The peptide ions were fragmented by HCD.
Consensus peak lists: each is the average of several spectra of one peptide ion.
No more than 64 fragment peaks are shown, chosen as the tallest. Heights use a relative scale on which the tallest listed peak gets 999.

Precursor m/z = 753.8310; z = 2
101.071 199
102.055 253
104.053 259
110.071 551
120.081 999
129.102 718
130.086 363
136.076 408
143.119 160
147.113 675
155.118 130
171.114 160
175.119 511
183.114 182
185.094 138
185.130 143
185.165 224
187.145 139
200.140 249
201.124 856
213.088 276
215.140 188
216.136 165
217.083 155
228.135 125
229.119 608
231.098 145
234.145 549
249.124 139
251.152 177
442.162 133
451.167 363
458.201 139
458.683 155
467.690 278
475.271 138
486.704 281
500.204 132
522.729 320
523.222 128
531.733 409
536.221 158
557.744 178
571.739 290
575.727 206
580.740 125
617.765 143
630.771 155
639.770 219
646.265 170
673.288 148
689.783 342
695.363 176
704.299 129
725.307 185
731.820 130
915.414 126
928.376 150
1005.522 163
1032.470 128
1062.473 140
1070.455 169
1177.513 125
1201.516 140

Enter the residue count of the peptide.
Length: 14 residues.

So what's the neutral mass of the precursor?
Result 1505.647 Da; calc: (m/z − 1.00728) × 2.

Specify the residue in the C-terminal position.
Lysine, K.

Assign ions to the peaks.
147.11: y1 +K | 234.15: y2 +S | 915.41: y9 | 458.20: y9²⁺ | 1062.47: y10 +F | 531.73: y10²⁺ | 1177.51: y11 +D | 639.77: y12²⁺ +T | 704.30: y13²⁺ +E | 229.12: b2 +VE | 129.10: y1-H2O | 130.09: y1-NH3 | 216.14: y2-H2O | 522.73: y10-H2O²⁺ | 523.22: y10-NH3²⁺ | 580.74: y11-NH3²⁺ | 630.77: y12-H2O²⁺ | 201.12: a2 | 143.12: int. VA-CO | 171.11: int. VA | 213.09: int. ET-H2O | 217.08: int. TD | 231.10: int. ET | 102.06: immonium E | 104.05: immonium M | 120.08: immonium F

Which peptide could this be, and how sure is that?
VETDFAAEVAAMSK plus a potassium ion in place of a proton (+37.956 Da), site not determined (prob. 99%)

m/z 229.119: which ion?
The ion at m/z 229.119 is b2, corresponding to the first 2 residues (VE), charge 1+.

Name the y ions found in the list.
y1, y2, y9, y10, y11, y12 and y13.